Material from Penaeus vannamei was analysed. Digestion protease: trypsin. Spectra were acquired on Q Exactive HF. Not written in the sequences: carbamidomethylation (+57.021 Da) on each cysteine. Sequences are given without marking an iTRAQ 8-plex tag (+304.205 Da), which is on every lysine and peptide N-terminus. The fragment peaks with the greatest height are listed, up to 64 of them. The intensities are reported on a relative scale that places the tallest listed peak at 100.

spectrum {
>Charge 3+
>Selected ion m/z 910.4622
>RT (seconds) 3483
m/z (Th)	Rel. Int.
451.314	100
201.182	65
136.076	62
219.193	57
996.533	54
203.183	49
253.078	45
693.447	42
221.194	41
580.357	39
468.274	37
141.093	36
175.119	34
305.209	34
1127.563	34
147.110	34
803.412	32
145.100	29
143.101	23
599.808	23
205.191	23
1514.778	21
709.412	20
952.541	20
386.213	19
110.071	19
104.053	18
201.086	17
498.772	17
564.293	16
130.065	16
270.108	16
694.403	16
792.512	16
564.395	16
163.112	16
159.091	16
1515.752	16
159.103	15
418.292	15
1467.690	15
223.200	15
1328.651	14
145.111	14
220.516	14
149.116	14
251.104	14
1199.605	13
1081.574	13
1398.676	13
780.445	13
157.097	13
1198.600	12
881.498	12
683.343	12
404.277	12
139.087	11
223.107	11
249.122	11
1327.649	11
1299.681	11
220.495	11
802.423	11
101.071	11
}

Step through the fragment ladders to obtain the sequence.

From precursor m/z 910.4622 and charge 3+, the neutral mass comes to 2728.365 Da.

y series from the C-terminal end, starting value H2O + H+ (19.018):
y1 451.314: +432.296 = K(+304.21)
y2 580.357: +129.043 = E
y3 693.447: +113.090 = L/I
y4 792.512: +99.065 = V
y5 952.541: +160.029 = C(+57.02)
y6 1081.574: +129.033 = E
Remaining mass between the last y ion and MH+: 1647.80 = a stretch of undetermined residues

Start at 1.007 (a proton) and follow the b series from the N-terminus:
b1 468.274: +467.267 = Y with the terminal +304.21
b3 709.412: +241.138 = a gap (could be L/I + Q, in either order)
b4 780.445: +71.033 = A
b5 881.498: +101.053 = T
b6 996.533: +115.035 = D
b7 1127.563: +131.030 = M
b8 1198.600: +71.037 = A
b9 1327.649: +129.049 = E
b10 1398.676: +71.027 = A

Across the two ladders, b 1398.676 to the complement of y 1081.574: 250.13 = a gap (could be H + L/I, in either order)

That gives Y<241.138>ATDMAEA<250.13>ECVLEK; these steps do not settle the rest. Leu and Ile weigh the same, so both are written L.

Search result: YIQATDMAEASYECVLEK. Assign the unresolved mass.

241.138: IQ, 241.143 by calculation
250.13: SY, 250.095 by calculation
Total: 2728.355 Da calculated, 2728.365 Da from the precursor.

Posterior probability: 0.99
Fragment matches:
| m/z | ion |
|---|---|
| 451.31 | y1 |
| 136.08 | imm(Y) |
| 996.53 | b6 |
| 693.45 | y3 |
| 580.36 | y2 |
| 468.27 | b1 |
| 305.21 | whole tag |
| 1127.56 | b7 |
| 709.41 | b3 |
| 952.54 | y5 |
| 104.05 | imm(M) |
| 792.51 | y4 |
| 1467.69 | b11-H2O |
| 1328.65 | b9 iso1 |
| 1199.61 | b8 iso1 |
| 1081.57 | y6 |
| 1398.68 | b10 |
| 780.45 | b4 |
| 1198.60 | b8 |
| 881.50 | b5 |
| 1327.65 | b9 |
| 101.07 | imm(Q) |